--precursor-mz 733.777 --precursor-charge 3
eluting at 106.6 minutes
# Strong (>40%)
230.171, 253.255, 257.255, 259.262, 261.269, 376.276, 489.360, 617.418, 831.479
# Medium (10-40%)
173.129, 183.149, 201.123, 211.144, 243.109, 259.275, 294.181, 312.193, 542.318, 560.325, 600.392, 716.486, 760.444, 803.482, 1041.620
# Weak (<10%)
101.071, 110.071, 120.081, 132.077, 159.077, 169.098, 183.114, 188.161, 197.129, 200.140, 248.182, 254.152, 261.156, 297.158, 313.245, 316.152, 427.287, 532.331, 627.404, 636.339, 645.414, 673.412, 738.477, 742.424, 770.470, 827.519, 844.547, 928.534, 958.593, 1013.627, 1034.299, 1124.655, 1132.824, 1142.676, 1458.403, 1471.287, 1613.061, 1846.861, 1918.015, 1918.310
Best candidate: ASLDSK(+229.16)PLTVNQVQLK(+229.16)
ID confidence: confident, 99%
Cleavages seen: 11 of 15
Fragment matches: y1 = 376.276; y2 = 489.360; y3 = 617.418; y4 = 716.486; y5 = 844.547; y6 = 958.593; b2 = 159.077; b6 = 831.479; b7 = 928.534; b8 = 1041.620; b9 = 1142.676; b12^2 = 742.424; y3-NH3 = 600.392; y5-NH3 = 827.519; y9-H2O^2 = 627.404; b3-H2O = 254.152; b9-H2O = 1124.655; a6 = 803.482; a8 = 1013.627; internal PLT-H2O = 294.181; internal PLT = 312.193; internal SLD = 316.152; internal DSK(+229.16)-H2O = 542.318; internal DSK(+229.16) = 560.325; internal LDSK(+229.16) = 673.412; imm(Q) = 101.071; cleaved tag = 230.171

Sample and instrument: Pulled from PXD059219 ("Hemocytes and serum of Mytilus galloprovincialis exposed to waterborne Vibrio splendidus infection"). The sample was prepared from Mytilus galloprovincialis. Sample conditions: run type: fraction series; material: hemocytes; tmt mix: 5 control and 5 Vibrio splendidus infected pools; fraction: high pH fraction 6. Enzyme: trypsin. Measured on LTQ Orbitrap Elite.